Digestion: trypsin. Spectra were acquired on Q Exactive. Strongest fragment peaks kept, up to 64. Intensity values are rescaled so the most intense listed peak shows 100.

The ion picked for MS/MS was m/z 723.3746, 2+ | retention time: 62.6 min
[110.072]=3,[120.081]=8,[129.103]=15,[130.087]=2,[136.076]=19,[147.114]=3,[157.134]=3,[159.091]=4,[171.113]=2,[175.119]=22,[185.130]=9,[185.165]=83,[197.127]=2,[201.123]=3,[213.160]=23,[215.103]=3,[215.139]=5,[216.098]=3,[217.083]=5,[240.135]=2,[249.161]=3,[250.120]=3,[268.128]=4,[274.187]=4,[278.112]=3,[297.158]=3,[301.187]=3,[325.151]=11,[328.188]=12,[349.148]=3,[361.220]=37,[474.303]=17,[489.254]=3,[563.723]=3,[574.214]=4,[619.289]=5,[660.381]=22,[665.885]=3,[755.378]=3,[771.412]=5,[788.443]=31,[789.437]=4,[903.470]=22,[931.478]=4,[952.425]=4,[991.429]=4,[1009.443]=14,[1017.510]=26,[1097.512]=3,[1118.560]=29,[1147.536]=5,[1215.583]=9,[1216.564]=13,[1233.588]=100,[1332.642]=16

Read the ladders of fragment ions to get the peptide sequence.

The precursor at m/z 723.3746, charge 2+, has a neutral mass of 1444.735 Da.

y series, read from the C-terminus, starting from water plus a proton (19.018):
y1 175.119: +156.101 = R
y2 274.187: +99.068 = V
y3 361.220: +87.033 = S
y4 474.303: +113.083 = L/I
y5 660.381: +186.078 = W
y6 788.443: +128.062 = Q
y7 903.470: +115.027 = D
y8 1017.510: +114.040 = N
y9 1118.560: +101.050 = T
y10 1233.588: +115.028 = D
y11 1332.642: +99.054 = V
The whole peptide (MH+) lies 113.10 above the last y ion, matching L/I

b series, read from the N-terminus, starting from a proton (1.007):
b2 213.160: +212.153 = a gap that may be L/I + V (this step gives no order)
b3 328.188: +115.028 = D

The matched sequence, IVDTNDQWISVR, has a theoretical mass of 1444.731 Da. The ladders do not distinguish L from I.

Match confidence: secure
Annotation:
159.091	imm(W)
175.119	y1
185.165	a2
201.123	int. IS
213.160	b2
215.103	int. VD
216.098	int. TN
217.083	int. DT
274.187	y2
328.188	b3
361.220	y3
474.303	y4
660.381	y5
771.412	y6-NH3
788.443	y6
903.470	y7
1017.510	y8
1118.560	y9
1215.583	y10-H2O
1216.564	y10-NH3
1233.588	y10
1332.642	y11